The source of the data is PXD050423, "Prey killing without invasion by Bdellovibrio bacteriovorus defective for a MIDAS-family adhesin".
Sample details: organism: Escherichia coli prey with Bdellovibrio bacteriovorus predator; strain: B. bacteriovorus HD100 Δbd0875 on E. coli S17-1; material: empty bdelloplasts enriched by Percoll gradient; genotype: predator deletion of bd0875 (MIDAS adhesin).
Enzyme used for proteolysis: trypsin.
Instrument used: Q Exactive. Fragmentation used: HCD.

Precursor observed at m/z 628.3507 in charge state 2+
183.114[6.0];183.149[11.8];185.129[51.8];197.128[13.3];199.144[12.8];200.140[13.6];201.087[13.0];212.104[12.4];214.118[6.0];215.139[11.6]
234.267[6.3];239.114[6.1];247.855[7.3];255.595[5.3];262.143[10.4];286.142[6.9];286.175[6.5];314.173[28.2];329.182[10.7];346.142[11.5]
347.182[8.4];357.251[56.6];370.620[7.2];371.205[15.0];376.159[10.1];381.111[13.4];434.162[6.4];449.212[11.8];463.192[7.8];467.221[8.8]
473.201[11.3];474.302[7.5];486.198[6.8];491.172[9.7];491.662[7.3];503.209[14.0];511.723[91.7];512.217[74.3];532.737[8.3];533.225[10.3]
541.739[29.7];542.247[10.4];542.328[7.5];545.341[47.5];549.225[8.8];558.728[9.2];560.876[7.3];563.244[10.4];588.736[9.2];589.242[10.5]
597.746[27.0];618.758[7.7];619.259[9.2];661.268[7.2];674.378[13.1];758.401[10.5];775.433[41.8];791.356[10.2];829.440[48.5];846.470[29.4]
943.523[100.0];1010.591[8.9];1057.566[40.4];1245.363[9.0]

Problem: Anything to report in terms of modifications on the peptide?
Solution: None to report.

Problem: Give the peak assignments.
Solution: b2+ at 199.14 | y6-NH3++ at 329.18 | y4+ at 474.30 | y5+ at 545.34 | y6+ at 674.38 | y7-NH3+ at 758.40 | y7+ at 775.43 | y8-NH3+ at 829.44 | y8+ at 846.47 | y9+ at 943.52 | y10+ at 1057.57

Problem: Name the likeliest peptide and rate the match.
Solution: VVNPATEAVISR
P(correct): 0.90

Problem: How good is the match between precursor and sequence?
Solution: We calculate m/z 628.3539, so the error is -5.1 ppm.